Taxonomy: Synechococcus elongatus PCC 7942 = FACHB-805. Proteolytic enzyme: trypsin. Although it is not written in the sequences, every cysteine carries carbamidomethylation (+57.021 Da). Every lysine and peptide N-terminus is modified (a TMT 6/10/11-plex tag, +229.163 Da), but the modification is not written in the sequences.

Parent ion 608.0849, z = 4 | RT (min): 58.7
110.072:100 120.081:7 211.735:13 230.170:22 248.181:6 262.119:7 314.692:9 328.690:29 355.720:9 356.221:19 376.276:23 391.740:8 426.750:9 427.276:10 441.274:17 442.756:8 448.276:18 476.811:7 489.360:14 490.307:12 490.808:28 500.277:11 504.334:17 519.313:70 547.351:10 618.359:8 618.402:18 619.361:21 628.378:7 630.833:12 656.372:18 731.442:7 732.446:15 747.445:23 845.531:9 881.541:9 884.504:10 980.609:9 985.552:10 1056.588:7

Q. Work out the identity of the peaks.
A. 110.07 (H immonium), 120.08 (F immonium), 230.17 (tag ion), 262.12 (int FN), 328.69 (b4^2+), 376.28 (y1), 426.75 (b6-18^2+), 442.76 (y5^2+), 448.28 (b2), 489.36 (y2), 500.28 (b7^2+), 519.31 (b3), 618.40 (y3), 628.38 (a4), 630.83 (b9^2+), 656.37 (b4), 747.45 (y4), 884.50 (y5), 985.55 (y6), 1056.59 (y7)

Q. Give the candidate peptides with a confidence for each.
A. FAAHLTEFNLATHEELK
How sure: confident, 99%
Likely interfering peptide: RLPDAVVIIDQK (3+, m/z 609.05): 504.33 (y2), 619.36 (y3), 732.45 (y4), 845.53 (y5), 881.54 (b6), 980.61 (b7)